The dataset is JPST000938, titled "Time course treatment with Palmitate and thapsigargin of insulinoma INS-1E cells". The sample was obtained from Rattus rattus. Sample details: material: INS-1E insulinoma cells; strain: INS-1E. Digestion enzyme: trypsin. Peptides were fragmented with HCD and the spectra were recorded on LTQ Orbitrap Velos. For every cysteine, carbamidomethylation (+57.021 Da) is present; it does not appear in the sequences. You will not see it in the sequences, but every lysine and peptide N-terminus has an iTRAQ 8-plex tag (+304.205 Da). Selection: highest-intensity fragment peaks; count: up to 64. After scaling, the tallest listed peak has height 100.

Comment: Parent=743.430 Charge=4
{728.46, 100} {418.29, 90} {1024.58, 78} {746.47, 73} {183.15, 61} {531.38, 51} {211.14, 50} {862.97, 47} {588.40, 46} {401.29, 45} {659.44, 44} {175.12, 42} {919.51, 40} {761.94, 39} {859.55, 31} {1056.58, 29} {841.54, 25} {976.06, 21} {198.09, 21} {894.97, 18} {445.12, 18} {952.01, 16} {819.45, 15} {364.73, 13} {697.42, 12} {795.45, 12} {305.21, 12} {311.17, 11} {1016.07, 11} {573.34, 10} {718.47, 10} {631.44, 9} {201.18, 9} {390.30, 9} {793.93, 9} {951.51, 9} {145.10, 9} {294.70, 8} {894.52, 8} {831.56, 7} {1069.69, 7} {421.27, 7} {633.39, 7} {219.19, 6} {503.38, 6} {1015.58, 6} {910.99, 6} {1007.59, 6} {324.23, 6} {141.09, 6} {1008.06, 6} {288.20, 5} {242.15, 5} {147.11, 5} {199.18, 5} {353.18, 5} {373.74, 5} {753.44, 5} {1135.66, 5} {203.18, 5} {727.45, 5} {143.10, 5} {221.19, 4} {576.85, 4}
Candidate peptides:
#1 LLGASLPLLSDEQLQLVM[Oxidation]RGDLIR (prob. 0.99)
Chemical formula: C124[13C]7H228N35[15N]O39S; Calculated monoisotopic mass: 2969.6890 Da; Protein match: Myb-binding protein 1A (Mybbp1a, O35821); Neutral mass: 2969.691 Da; Order not shown by the fragments: S10-D11, E12-R19, G20-D21
Matched peaks:
{728.46, 100}[b5-H2O] {418.29, 90}[b1] {1024.58, 78}[y18-CH4SO^2] {746.47, 73}[b5] {183.15, 61}[internal LP-CO] {531.38, 51}[b2] {211.14, 50}[internal LP] {862.97, 47}[y15-CH4SO^2] {588.40, 46}[b3] {401.29, 45}[y3] {659.44, 44}[b4] {175.12, 42}[y1] {919.51, 40}[y16-CH4SO^2] {761.94, 39}[y13-CH4SO^2] {859.55, 31}[b6] {1056.58, 29}[y18^2] {841.54, 25}[b6-H2O] {976.06, 21}[y17-CH4SO^2] {198.09, 21}[unassigned] {894.97, 18}[y15^2] {445.12, 18}[unassigned] {952.01, 16}[y16^2 isotope] {819.45, 15}[unassigned] {364.73, 13}[unassigned] {697.42, 12}[unassigned] {795.45, 12}[unassigned] {305.21, 12}[intact tag] {311.17, 11}[unassigned] {1016.07, 11}[unassigned] {573.34, 10}[y5] {718.47, 10}[a5] {631.44, 9}[a4] {201.18, 9}[unassigned] {390.30, 9}[a1] {793.93, 9}[y13^2] {951.51, 9}[y16^2] {145.10, 9}[unassigned] {294.70, 8}[unassigned] {894.52, 8}[unassigned] {831.56, 7}[a6] {1069.69, 7}[b8] {421.27, 7}[unassigned] {633.39, 7}[unassigned] {219.19, 6}[unassigned] {503.38, 6}[a2] {1015.58, 6}[unassigned] {910.99, 6}[unassigned] {1007.59, 6}[unassigned] {324.23, 6}[internal LPL] {141.09, 6}[unassigned] {1008.06, 6}[y17^2] {288.20, 5}[y2] {242.15, 5}[internal QL] {147.11, 5}[unassigned] {199.18, 5}[unassigned] {353.18, 5}[unassigned] {373.74, 5}[unassigned] {753.44, 5}[unassigned] {1135.66, 5}[unassigned] {203.18, 5}[unassigned] {727.45, 5}[unassigned] {143.10, 5}[unassigned] {221.19, 4}[unassigned] {576.85, 4}[unassigned]